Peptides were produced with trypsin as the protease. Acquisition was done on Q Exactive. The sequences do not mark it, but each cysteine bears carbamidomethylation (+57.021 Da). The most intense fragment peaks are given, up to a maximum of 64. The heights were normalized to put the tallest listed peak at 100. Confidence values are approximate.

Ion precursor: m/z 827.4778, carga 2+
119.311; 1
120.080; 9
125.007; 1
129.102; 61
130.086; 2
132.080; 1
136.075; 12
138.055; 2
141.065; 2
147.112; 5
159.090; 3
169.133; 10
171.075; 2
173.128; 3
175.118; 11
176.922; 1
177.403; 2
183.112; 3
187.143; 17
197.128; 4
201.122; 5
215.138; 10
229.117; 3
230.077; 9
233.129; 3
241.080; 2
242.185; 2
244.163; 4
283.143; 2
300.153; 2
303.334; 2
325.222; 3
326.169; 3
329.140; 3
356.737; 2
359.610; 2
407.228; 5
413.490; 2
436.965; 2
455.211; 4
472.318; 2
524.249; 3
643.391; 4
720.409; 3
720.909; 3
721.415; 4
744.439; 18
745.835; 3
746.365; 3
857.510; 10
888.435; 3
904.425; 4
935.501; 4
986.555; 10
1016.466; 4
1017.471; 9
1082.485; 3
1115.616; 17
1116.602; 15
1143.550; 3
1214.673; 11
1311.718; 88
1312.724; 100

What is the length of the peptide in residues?
Residues: 15.

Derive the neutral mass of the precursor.
Neutral mass = 2 × (m/z − 1.00728) = 1652.941 Da.

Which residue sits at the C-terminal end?
Arginine, symbol R.

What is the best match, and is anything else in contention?
TLKPVEEITGNIAIR (secure, 99%)

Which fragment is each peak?
175.118 y1 | 472.318 y4 | 643.391 y6 | 744.439 y7 | 857.510 y8 | 986.555 y9 | 1115.616 y10 | 1214.673 y11 | 1311.718 y12 | 720.409 y13++ | 215.138 b2 | 197.128 b2-H2O | 325.222 b3-H2O | 187.143 a2 | 326.169 internal PVE | 455.211 internal PVEE | 720.909 y13++ M+1 | 721.415 y13++ M+2 | 1312.724 y12 M+1

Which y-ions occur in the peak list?
y1, y4, y6, y7, y8, y9, y10, y11, y12 and y13.